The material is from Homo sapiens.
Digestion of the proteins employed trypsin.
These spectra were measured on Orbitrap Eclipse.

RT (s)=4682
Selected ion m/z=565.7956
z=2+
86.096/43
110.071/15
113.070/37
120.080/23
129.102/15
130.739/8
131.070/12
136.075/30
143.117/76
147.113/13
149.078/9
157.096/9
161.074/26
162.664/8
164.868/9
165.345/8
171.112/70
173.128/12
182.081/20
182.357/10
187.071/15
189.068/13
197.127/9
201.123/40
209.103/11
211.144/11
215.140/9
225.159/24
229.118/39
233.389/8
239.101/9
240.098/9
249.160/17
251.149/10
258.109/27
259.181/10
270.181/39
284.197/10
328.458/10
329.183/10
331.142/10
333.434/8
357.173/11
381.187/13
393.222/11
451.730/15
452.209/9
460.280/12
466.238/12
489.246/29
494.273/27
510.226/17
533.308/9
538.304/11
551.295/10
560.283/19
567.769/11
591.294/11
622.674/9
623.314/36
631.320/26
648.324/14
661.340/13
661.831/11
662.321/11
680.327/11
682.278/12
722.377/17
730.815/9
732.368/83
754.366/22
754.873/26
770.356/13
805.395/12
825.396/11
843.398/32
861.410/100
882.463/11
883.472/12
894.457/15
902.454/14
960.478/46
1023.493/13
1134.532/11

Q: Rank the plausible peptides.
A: GLVETAAHLGY (confident, 99%)

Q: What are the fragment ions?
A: 86.096 (imm L/I), 110.071 (imm H), 136.075 (imm Y), 143.117 (a2), 171.112 (b2), 182.081 (y1), 239.101 (y2), 270.181 (b3), 381.187 (int(TAAH)), 393.222 (int(AAHL)), 489.246 (y4), 560.283 (y5), 631.320 (y6), 732.368 (y7), 843.398 (y8-H2O), 861.410 (y8), 960.478 (y9)

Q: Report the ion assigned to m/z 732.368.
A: The ion y7 gives the peak at m/z 732.368; it corresponds to the last 7 residues (TAAHLGY), charge 1+.

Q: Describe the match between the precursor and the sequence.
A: The calculated m/z equals 565.7957; accordingly, the error equals -0.1 ppm.

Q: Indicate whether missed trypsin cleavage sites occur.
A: It has none.